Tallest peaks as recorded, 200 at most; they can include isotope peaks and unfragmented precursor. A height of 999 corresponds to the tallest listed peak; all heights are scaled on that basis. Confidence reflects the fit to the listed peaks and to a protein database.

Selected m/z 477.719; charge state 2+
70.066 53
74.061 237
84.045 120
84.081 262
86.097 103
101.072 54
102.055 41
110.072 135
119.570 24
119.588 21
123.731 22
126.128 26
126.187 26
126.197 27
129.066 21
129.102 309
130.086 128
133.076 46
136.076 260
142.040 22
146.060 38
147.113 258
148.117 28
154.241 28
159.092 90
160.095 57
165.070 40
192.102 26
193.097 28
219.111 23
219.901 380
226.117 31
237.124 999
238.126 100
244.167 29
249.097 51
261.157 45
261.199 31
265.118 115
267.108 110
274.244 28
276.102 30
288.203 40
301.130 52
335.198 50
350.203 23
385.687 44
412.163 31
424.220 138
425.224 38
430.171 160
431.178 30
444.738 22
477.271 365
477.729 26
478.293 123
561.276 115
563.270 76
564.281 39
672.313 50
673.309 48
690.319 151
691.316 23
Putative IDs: {"TYEHYNK": "confident, 99%"}
Molecular formula: C43H59N11O14
Theoretical neutral mass: 953.4243 Da
Explained intensity: 65%
Backbone bonds with an ion: 5 of 6
Observed mass: 953.423 Da
Order taken from the database: T1-Y2
Marked peaks:
74.061 a1
84.045 imm. E-H2O
84.081 imm. K-NH3
102.055 imm. E
110.072 imm. H
129.102 y1-H2O
130.086 y1-NH3
136.076 imm. Y
147.113 y1
148.117 y1 M+1
237.124 a2
238.126 a2 M+1
249.097 EH-H2O internal
261.157 y2
265.118 b2
267.108 EH internal
301.130 HY internal
412.163 YEH-H2O internal
424.220 y3
425.224 y3 M+1
430.171 YEH internal
431.178 YEH internal M+1
561.276 y4
672.313 y5-H2O
690.319 y5
691.316 y5 M+1

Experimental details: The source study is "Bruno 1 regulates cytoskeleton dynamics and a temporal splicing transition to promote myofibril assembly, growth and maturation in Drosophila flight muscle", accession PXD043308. The sample material stems from Drosophila melanogaster. Recorded for this sample: material: flight muscle. The enzyme used for digestion was trypsin. Instrument and fragmentation method: Q Exactive HF, HCD.